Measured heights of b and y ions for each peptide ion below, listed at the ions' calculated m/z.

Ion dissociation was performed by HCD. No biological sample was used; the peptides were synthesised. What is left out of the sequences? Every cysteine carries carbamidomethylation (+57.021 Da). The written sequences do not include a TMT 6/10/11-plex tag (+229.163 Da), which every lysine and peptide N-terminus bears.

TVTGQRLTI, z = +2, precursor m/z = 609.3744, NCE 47
x=132.102 y=15 y1+ | x=233.150 y=24 y2+ | x=331.218 y=100 b1+ | x=430.286 y=85 b2+ | x=436.761 y=27 b6++ | x=493.303 y=4 b7++
x=531.334 y=80 b3+ | x=543.827 y=5 b8++ | x=588.355 y=54 b4+ | x=630.393 y=3 y5+ | x=687.415 y=13 y6+ | x=716.414 y=45 b5+
x=788.462 y=16 y7+ | x=887.531 y=14 y8+

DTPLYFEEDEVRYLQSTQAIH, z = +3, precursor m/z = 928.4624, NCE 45
x=156.077 y=100 y1+ | x=269.161 y=7 y2+ | x=340.198 y=2 y3+ | x=345.197 y=34 b1+ | x=446.245 y=20 b2+ | x=543.298 y=2 b3+
x=656.382 y=21 b4+ | x=819.445 y=12 b5+ | x=862.422 y=2 b12++ | x=943.954 y=1 b13++ | x=966.513 y=3 b6+ | x=1064.525 y=2 b15++
x=1095.556 y=1 b7+ | x=1468.668 y=1 b10+

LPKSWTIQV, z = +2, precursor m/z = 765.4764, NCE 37
x=246.145 y=10 y2+ | x=343.254 y=80 b1+ | x=440.307 y=4 b2+ | x=442.802 y=14 b4++ | x=535.842 y=36 b5++ | x=586.366 y=100 b6++
x=642.908 y=56 b7++ | x=706.937 y=43 b8++ | x=884.597 y=6 b4+ | x=1171.724 y=12 b6+ | x=1187.699 y=41 y8+

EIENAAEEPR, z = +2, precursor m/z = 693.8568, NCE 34
x=175.119 y=8 y1+ | x=272.172 y=100 y2+ | x=359.213 y=17 b1+ | x=401.214 y=10 y3+ | x=472.297 y=7 b2+ | x=601.339 y=7 b3+
x=672.331 y=2 y6+ | x=715.382 y=6 b4+ | x=786.419 y=9 b5+ | x=857.457 y=6 b6+ | x=915.417 y=3 y8+ | x=986.499 y=11 b7+
x=1028.501 y=5 y9+ | x=1115.542 y=19 b8+

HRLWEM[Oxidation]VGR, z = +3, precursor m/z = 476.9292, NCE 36
x=175.119 y=60 y1+ | x=184.118 y=5 b1++ | x=232.140 y=21 y2+ | x=262.169 y=49 b2++ | x=318.711 y=12 b3++ | x=331.209 y=31 y3+
x=367.229 y=14 b1+ | x=411.750 y=27 b4++ | x=476.272 y=100 b5++ | x=478.244 y=8 y4+ | x=523.330 y=5 b2+ | x=549.789 y=22 b6++
x=599.324 y=5 b7++ | x=607.287 y=12 y5+ | x=627.834 y=10 b8++ | x=793.366 y=8 y6+ | x=822.494 y=1 b4+ | x=906.450 y=4 y7+
x=951.536 y=5 b5+

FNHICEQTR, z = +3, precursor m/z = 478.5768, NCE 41
x=175.119 y=38 y1+ | x=276.167 y=5 y2+ | x=314.674 y=10 b3++ | x=371.216 y=1 b4++ | x=377.239 y=34 b1+ | x=404.225 y=11 y3+
x=451.231 y=1 b5++ | x=472.224 y=2 y7++ | x=491.282 y=100 b2+ | x=533.268 y=12 y4+ | x=628.340 y=25 b3+ | x=693.298 y=56 y5+
x=741.424 y=2 b4+ | x=806.383 y=14 y6+

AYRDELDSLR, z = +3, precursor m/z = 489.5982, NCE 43
x=175.119 y=90 y1+ | x=288.203 y=10 y2+ | x=301.207 y=33 b1+ | x=310.690 y=10 b3++ | x=368.203 y=28 b4++ | x=375.235 y=86 y3+
x=424.211 y=1 y7++ | x=432.724 y=29 b5++ | x=464.271 y=22 b2+ | x=489.266 y=11 b6++ | x=490.262 y=50 y4+ | x=502.262 y=1 y8++
x=546.780 y=100 b7++ | x=583.794 y=4 y9++ | x=590.296 y=18 b8++ | x=603.346 y=31 y5+ | x=620.372 y=1 b3+ | x=732.389 y=13 y6+
x=735.399 y=1 b4+ | x=847.416 y=27 y7+ | x=864.441 y=3 b5+ | x=1092.552 y=2 b7+